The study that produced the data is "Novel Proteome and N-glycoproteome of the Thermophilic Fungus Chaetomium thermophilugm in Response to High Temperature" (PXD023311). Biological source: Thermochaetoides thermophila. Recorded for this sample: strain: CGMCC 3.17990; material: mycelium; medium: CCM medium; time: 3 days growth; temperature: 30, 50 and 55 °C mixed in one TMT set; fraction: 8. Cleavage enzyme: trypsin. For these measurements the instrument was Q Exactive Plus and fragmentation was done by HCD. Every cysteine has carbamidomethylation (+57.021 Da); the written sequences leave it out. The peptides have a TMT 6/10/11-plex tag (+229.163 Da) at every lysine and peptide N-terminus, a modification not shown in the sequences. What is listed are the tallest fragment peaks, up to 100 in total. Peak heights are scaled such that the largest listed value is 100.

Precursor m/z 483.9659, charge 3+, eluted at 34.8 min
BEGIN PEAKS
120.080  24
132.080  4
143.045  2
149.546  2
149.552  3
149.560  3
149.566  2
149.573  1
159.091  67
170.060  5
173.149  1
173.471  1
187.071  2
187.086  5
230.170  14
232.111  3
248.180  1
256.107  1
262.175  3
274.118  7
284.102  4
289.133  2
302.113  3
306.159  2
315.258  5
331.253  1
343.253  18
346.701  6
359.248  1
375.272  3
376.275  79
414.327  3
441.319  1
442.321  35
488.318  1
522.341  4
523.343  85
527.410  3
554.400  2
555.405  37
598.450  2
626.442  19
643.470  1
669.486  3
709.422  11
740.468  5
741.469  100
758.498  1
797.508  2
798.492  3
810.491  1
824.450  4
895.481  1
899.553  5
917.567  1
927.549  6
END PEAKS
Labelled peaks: {"376.275": "y1 +K", "523.343": "y2 +F", "262.175": "y2^2+", "709.422": "y3 +W", "824.450": "y4 +D", "895.481": "y5 +A", "343.253": "b1 +L", "442.321": "b2 +V", "555.405": "b3 +L", "626.442": "b4 +A", "741.469": "b5 +D", "927.549": "b6 +W", "359.248": "y1-NH3", "346.701": "y3-NH3^2+", "315.258": "a1", "414.327": "a2", "527.410": "a3", "598.450": "a4", "899.553": "a6", "187.071": "int(AD)", "274.118": "int(DW-CO)", "302.113": "int(DW)", "120.080": "F immonium", "159.091": "W immonium", "230.170": "cleaved tag"}
Leading candidate: LVLADWFK
Posterior probability: 99%
Calculated monoisotopic mass: 1448.8797 Da | Share of listed intensity explained: 88% | Backbone bonds with an ion: 7 of 7 | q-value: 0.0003 | Residues whose order the peaks leave open: none